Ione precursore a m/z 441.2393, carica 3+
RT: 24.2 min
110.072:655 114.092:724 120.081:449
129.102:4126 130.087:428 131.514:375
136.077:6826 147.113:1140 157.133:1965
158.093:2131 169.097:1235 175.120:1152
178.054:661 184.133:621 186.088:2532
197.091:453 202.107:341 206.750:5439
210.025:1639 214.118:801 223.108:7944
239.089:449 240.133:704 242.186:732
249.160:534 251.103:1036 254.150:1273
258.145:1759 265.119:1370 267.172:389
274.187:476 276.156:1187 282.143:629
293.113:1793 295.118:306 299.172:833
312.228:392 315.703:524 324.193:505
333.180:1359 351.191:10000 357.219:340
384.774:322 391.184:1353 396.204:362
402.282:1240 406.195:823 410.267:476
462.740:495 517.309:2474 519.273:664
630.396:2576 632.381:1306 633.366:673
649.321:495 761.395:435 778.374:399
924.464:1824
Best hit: VNAIYEIKDEK (prob. 99%)
Modified residues: none
Formula: C59H96N14O20
Share of listed intensity explained: 28%
Backbone bonds with an ion: 7 of 10
Marked peaks: 147.113 = y(1), 276.156 = y(2), 391.184 = y(3), 519.273 = y(4), 761.395 = y(6), 924.464 = y(7), 462.740 = y(7)²⁺, 214.118 = b(2), 129.102 = y(1)-H2O, 130.087 = y(1)-NH3, 258.145 = y(2)-H2O, 197.091 = b(2)-NH3, 299.172 = int(NAI), 406.195 = int(IYE), 136.077 = immonium Y

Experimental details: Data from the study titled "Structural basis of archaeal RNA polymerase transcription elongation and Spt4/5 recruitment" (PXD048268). The sample under study is from Pyrococcus furiosus. Sample conditions: strain: HisOnly; material: His-tag affinity eluate from cell lysate; genotype: plasmid expressing 6xHis-tag only; treatment: pulldown bait: His-tag only (control); time: 12 hours growth; medium: half-strength SME with yeast extract, peptone, pyruvate; setting: 95 °C, anaerobic. The peptides come from proteins digested with trypsin. Data acquired on Q Exactive HF.